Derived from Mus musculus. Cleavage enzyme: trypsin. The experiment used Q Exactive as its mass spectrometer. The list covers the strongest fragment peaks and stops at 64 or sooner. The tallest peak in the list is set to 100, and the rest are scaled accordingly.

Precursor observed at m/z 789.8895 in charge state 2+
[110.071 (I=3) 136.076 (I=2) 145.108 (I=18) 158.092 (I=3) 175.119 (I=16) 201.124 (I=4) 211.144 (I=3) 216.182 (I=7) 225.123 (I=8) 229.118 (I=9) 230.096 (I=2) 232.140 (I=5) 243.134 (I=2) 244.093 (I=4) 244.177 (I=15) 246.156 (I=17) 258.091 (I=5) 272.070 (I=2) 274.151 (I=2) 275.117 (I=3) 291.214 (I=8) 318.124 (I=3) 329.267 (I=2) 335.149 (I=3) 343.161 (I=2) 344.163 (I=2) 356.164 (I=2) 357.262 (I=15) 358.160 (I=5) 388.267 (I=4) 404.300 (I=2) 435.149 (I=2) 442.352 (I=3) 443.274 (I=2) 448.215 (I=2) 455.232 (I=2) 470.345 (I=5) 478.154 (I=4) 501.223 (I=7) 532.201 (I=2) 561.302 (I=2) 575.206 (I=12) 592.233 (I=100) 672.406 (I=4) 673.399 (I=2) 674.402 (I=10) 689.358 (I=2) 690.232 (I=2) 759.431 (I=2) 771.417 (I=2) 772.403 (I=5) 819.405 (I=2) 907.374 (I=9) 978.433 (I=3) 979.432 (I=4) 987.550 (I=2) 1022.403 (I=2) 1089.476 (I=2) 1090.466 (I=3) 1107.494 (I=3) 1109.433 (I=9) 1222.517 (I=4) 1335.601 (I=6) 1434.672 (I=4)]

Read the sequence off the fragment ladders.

Precursor m/z 789.8895 at 2+ works out to 1577.764 Da neutral mass.

The y series is read from the C-terminus and starts from water plus a proton (19.018):
y1 175.119: +156.101 = R
y2 335.149: +160.030 = C(+57.02)
y4 592.233: +257.084 = possibly C(+57.02) + P, or E + Q (order not shown)
y(n) 907.374: +315.141 = possibly E + W (order not shown)
y(n) 1022.403: +115.029 = D
y(n) 1109.433: +87.030 = S
y(n) 1222.517: +113.084 = L/I
y(n) 1335.601: +113.084 = L/I
From the final y ion to the full peptide (MH+): 243.17 = V with the terminal +144.10

From a start of one proton (1.007), the b ions read from the N-terminal end:
b1 244.177: +243.170 = V with the terminal +144.10
b2 357.262: +113.085 = L/I
b3 470.345: +113.083 = L/I
b5 672.406: +202.061 = possibly A + M, or D + S (order not shown)
b6 759.431: +87.025 = S
b8 987.550: +228.119 = possibly D + L/I, or E + V (order not shown)

That gives (+144.10)-VLLSDS<gap 228.119><gap 257.084>C(+57.02)R; these steps do not settle the rest. Leu and Ile weigh the same, so both are written L.

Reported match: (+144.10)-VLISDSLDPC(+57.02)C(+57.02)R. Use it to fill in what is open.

228.119 = LD (calculated 228.111)
257.084 = PC(+57.02) (calculated 257.083)
The whole peptide comes to 1577.766 Da, against 1577.764 measured.

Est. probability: 99%
Fragment annotation: 592.23 -> y4, 145.11 -> tag ion, 175.12 -> y1, 357.26 -> b2, 244.18 -> b1, 575.21 -> y4-NH3, 907.37 -> y7, 1109.43 -> y9, 229.12 -> internal LD, 216.18 -> a1, 1335.60 -> y11, 470.35 -> b3, 258.09 -> internal PC(+57.02), 1222.52 -> y10, 201.12 -> internal IS, 672.41 -> b5, 478.15 -> y3-NH3, 318.12 -> y2-NH3, 335.15 -> y2, 158.09 -> y1-NH3, 442.35 -> a3, 230.10 -> internal PC(+57.02)-CO, 329.27 -> a2, 987.55 -> b8, 1022.40 -> y8, 690.23 -> y5-NH3, 759.43 -> b6